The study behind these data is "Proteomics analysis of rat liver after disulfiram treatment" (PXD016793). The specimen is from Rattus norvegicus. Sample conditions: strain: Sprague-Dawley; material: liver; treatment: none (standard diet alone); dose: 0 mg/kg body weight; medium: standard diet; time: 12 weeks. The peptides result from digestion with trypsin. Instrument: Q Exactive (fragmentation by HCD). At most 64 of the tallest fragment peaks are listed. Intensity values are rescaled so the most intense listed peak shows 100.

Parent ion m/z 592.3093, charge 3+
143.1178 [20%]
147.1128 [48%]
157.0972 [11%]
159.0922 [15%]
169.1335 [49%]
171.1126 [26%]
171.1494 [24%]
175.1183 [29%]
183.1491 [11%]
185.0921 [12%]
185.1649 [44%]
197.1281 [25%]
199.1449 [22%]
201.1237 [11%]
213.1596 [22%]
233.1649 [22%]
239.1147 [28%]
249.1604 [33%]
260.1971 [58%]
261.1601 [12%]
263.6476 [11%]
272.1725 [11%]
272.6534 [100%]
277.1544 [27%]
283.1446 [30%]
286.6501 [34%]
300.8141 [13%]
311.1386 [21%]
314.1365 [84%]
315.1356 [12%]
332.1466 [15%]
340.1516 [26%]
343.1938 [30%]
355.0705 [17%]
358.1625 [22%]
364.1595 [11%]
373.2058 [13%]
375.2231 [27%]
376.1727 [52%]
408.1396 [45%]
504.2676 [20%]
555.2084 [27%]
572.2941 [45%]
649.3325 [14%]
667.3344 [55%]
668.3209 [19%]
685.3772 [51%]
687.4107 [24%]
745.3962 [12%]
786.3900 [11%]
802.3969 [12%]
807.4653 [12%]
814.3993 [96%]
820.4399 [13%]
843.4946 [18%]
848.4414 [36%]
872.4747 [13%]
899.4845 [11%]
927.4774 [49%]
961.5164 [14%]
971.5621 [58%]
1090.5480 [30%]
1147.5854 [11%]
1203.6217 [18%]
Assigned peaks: y1 = 147.11, b2 = 239.11, y2 = 260.20, b5++ = 286.65, b6++ = 343.19, b3-H2O = 358.16, y3 = 375.22, b3 = 376.17, internal YED = 408.14, y4 = 504.27, internal FYED = 555.21, b5 = 572.29, y5 = 667.33, b6 = 685.38, y6 = 814.40, b7 = 848.44, y7 = 927.48, b8 = 961.52, y8 = 1090.55, y9 = 1203.62
ID: HTHPVLYLFYEDIK (0.99)
Modifications: none | Molecular formula: C86H123N19O22 | Calculated mass: 1773.9090 Da | Precursor error: -1.7 ppm | Share of listed intensity explained: 44% | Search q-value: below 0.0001 | Neutral mass: 1773.906 Da | Order not fixed by the main ion series: H1-T2, P4-V5